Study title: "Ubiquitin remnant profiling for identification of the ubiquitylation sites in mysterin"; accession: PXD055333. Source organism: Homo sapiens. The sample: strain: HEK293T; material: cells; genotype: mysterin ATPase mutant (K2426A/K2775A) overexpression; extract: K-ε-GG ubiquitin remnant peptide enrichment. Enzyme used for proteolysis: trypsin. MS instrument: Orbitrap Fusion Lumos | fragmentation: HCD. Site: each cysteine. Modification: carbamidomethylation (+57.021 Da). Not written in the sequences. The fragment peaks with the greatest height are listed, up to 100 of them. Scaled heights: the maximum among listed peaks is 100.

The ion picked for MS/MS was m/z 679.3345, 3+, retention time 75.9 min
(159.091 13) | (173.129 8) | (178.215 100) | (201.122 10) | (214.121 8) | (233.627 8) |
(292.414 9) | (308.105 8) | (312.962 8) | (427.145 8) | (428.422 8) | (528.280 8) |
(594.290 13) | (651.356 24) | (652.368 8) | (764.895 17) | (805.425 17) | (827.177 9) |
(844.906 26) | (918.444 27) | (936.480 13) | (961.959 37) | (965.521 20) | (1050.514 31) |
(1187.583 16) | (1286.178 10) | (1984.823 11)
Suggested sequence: ISFCLDIHNMSVK(+114.04)AMR - very high, 99%
Modifications: a diglycine remnant of ubiquitin on K13
Molecular formula: C86H142N26O25S3
Precursor mass error: +0.7 ppm
Bonds covered: 8 of 15
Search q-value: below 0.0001
Source protein: 26S proteasome non-ATPase regulatory subunit 3 (PSMD3, O43242)
Residues: 480-495
Peak identities: a2 = 173.129 | b2 = 201.122 | FC internal = 308.105 | y9++ = 594.290 | y12++ = 764.895 | y6 = 805.425 | y13++ = 844.906 | y14++ = 918.444 | y7 = 936.480 | y15++ = 961.959 | y8 = 1050.514 | y9 = 1187.583